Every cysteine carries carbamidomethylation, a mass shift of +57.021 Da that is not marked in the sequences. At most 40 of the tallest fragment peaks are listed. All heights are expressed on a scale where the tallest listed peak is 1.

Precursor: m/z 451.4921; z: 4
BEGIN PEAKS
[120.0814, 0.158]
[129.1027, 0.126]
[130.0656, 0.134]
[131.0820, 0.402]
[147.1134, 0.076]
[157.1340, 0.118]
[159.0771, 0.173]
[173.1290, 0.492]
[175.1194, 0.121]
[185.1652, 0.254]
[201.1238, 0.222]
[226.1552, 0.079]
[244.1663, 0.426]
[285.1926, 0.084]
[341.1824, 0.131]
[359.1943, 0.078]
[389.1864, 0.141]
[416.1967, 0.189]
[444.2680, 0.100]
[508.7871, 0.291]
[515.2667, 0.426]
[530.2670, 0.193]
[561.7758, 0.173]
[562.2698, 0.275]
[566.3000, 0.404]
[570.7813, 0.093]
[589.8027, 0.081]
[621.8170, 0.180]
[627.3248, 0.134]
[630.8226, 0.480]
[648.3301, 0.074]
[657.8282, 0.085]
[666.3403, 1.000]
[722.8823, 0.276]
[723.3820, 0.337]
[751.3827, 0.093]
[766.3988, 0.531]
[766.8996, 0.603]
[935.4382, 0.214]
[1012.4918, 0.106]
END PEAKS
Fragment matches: 175.1194 y1, 444.2680 y6²⁺, 508.7871 y7²⁺, 566.3000 y8²⁺, 630.8226 y9²⁺, 666.3403 y10²⁺, 722.8823 y11²⁺, 766.3988 y12²⁺, 159.0771 b2, 359.1943 b4, 621.8170 y9-H2O²⁺, 657.8282 y10-NH3²⁺, 341.1824 b4-H2O, 131.0820 a2, 244.1663 a3, 173.1290 int IS-CO, 201.1238 int IS, 723.3820 y11²⁺ 13C, 766.8996 y12²⁺ 13C
Sequence: SAISIAEDEEWKRLR
Certainty: tentative
Competing matches: SAISLAEDEEWKRIR (tentative)
Measured neutral mass: 1801.939 Da

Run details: The sample was taken from Homo sapiens. The protein sample was treated with trypsin for digestion. Fragmentation was carried out by HCD.